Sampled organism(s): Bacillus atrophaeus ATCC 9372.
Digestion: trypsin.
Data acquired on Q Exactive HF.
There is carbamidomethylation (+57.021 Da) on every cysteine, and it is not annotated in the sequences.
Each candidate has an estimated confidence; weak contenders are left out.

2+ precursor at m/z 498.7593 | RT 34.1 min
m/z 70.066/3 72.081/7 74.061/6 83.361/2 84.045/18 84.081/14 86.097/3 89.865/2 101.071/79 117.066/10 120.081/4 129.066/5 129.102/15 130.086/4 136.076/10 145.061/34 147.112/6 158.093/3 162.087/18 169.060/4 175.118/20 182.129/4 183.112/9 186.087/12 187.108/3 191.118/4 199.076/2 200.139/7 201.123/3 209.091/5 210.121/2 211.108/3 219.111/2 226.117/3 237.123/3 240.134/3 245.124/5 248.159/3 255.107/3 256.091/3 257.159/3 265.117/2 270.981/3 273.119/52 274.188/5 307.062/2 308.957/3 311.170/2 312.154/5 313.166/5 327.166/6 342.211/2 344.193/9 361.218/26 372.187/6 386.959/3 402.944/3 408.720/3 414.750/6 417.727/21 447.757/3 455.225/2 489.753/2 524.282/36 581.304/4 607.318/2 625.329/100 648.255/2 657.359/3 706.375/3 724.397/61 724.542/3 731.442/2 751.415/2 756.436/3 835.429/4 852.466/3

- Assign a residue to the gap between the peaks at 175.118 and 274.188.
  The step is 99.070; valine (V) has residue mass 99.068 and matches it.

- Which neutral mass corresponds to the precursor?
  The value is 995.504 Da, the product of (m/z − 1.00728) and 2.

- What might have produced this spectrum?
  #1 SGQVTYSVR: firm, 99%

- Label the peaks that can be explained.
  y5: 625.329
Q immonium: 101.071
y6: 724.397
b3: 273.119
y4: 524.282
b2: 145.061
y3: 361.218
y7-H2O++: 417.727
y1: 175.118
Q-NH3 immonium: 84.045
internal-GQ: 186.087
a2: 117.066
Y immonium: 136.076
internal-VT-H2O: 183.112
y3-NH3: 344.193
V immonium: 72.081
b4: 372.187
T immonium: 74.061
y5++: 313.166
a3: 245.124
y2: 274.188
y7-NH3: 835.429
b3-NH3: 256.091
y2-NH3: 257.159
internal-VT: 201.123
internal-TY-CO: 237.123
internal-SV: 187.108
y1-NH3: 158.093
b3-H2O: 255.107
prec-H2O++: 489.753
internal-TY: 265.117
b5-H2O: 455.225
y5-H2O: 607.318

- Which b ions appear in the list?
  b2, b3 and b4.

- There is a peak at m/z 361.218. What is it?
  Ion: y3. m/z: 361.218. Corresponds to the last 3 residues (SVR), charge 1+.

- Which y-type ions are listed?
  y1, y2, y3, y4, y5 and y6.

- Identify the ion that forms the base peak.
  The peak at m/z 625.329 comes from y5, that is, the last 5 residues (TYSVR), charge 1+.